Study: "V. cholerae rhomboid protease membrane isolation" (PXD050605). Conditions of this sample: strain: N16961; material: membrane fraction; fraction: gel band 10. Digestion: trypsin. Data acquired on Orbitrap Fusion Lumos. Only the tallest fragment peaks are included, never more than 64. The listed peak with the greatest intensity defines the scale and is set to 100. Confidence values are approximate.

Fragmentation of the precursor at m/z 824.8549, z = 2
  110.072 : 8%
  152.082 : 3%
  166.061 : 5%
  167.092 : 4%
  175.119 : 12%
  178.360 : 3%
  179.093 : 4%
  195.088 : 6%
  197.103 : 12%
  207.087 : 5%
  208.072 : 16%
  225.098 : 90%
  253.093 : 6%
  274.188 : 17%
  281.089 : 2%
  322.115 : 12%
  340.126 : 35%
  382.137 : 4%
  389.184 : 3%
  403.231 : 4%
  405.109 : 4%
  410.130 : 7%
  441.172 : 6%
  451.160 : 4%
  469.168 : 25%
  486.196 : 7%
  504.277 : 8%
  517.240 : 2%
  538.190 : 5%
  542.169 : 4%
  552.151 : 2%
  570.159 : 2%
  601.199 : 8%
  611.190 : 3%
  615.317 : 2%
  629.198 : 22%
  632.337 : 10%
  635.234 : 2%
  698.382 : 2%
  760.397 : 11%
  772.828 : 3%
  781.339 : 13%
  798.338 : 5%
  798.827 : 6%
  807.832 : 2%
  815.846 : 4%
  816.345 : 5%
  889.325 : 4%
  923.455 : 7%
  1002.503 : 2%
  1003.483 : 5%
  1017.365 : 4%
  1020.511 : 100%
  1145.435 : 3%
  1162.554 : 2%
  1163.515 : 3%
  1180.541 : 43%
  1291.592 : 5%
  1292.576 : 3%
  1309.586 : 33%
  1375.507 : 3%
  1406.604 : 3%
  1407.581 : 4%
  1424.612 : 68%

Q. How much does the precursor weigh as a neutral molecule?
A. The value is 1647.695 Da, the product of (m/z − 1.00728) and 2.

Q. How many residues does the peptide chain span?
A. Residue count: 13.

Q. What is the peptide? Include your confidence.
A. SHDEC(cam)PYQQTEVR
Probability correct: 0.99

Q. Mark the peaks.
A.
175.119,y1
274.188,y2
403.231,y3
504.277,y4
632.337,y5
760.397,y6
923.455,y7
1020.511,y8
1180.541,y9
1309.586,y10
1424.612,y11
781.339,y12^2
225.098,b2
340.126,b3
469.168,b4
629.198,b5
1017.365,b8
1145.435,b9
1002.503,y8-H2O
1003.483,y8-NH3
1163.515,y9-NH3
1406.604,y11-H2O
1407.581,y11-NH3
772.828,y12-NH3^2
207.087,b2-H2O
322.115,b3-H2O
451.160,b4-H2O
611.190,b5-H2O
197.103,a2
441.172,a4
815.846,prec-H2O^2
816.345,prec-NH3^2
253.093,int(HD)
382.137,int(HDE)
389.184,int(PYQ)
405.109,int(DEC(cam))
517.240,int(PYQQ)
542.169,int(HDEC(cam))
110.072,imm H